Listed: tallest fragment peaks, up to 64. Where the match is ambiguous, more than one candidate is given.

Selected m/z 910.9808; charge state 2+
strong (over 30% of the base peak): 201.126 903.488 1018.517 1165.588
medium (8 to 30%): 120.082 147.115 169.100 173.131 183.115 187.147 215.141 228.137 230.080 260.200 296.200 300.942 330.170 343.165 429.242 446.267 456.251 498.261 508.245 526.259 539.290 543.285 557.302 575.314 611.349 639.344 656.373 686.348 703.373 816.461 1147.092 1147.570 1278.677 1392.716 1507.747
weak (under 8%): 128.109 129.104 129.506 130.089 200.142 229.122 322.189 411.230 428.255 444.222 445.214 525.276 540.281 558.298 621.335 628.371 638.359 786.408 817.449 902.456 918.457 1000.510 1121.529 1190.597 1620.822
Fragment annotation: 147.115 is y1 +K, 260.200 is y2 +L, 446.267 is y4 +GE, 575.314 is y5 +E, 703.373 is y6 +Q, 816.461 is y7 +L, 903.488 is y8 +S, 1018.517 is y9 +D, 1165.588 is y10 +F, 1278.677 is y11 +L, 1392.716 is y12 +N, 1507.747 is y13 +D, 1620.822 is y14 +L, 201.126 is b2 +VT, 429.242 is b4 +LD, 543.285 is b5 +N, 656.373 is b6 +L, 918.457 is b8 +FD, 129.104 is y1-H2O, 130.089 is y1-NH3, 428.255 is y4-H2O, 557.302 is y5-H2O, 686.348 is y6-NH3, 1000.510 is y9-H2O, 1147.570 is y10-H2O, 183.115 is b2-H2O, 296.200 is b3-H2O, 411.230 is b4-H2O, 525.276 is b5-H2O, 526.259 is b5-NH3, 638.359 is b6-H2O, 639.344 is b6-NH3, 786.408 is b7-NH3, 173.131 is a2, 628.371 is a6, 902.456 is prec-NH3 2+, 187.147 is int(TL-CO), 200.142 is int(NL-CO), 215.141 is int(TL), 228.137 is int(NL), 229.122 is int(LD), 230.080 is int(DN), 330.170 is int(TLD), 343.165 is int(LDN), 456.251 is int(LDNL), 120.082 is immonium F
Putative peptide: VTLDNLFDSLQEGELK (0.99)
Mods: none; Molecular formula: C80H129N19O29; Calculated monoisotopic mass: 1819.9204 Da; Matched intensity: 85%; Bonds covered: 13 of 15; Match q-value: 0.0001; Species: Carnobacterium maltaromaticum

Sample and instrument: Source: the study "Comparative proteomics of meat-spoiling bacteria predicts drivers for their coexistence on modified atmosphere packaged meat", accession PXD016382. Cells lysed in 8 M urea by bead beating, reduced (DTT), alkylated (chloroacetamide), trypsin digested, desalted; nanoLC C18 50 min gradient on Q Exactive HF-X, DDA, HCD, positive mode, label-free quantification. Sample details: material: bacterial cells; medium: meat simulation medium; time: exponential growth phase. Peptides were produced with trypsin as the protease. Which instrument and fragmentation? Q Exactive HF-X and HCD.